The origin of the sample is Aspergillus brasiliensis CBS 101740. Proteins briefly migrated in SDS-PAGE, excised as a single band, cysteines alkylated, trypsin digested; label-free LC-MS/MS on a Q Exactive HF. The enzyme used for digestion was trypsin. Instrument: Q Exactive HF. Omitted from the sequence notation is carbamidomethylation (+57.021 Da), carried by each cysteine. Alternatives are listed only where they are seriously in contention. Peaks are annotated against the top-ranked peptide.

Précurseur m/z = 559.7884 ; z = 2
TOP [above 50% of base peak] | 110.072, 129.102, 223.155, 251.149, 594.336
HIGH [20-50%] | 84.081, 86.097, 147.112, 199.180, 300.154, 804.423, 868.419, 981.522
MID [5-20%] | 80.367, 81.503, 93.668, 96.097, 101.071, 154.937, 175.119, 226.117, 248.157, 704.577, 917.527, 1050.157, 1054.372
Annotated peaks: y1 +K (147.112); y2 +T (248.157); y7 (868.419); y8 +L (981.522); b2 +HL (251.149); y1-H2O (129.102); y7-CH4SO (804.423); a2 (223.155); imm. K-NH3 (84.081); imm. L/I (86.097); imm. Q (101.071); imm. H (110.072)
Top hit: HLITM[Oxidation]QMTK - 55%; HLITMQM[Oxidation]TK - 40%
The site of the modification is ambiguous.
Protein match: Nephrocystin 3-like N-terminal domain-containing protein (ASPBRDRAFT_211648, A0A1L9U3L0)
Residues: 822-830
Taxon: Aspergillus brasiliensis
Observed mass: 1117.562 Da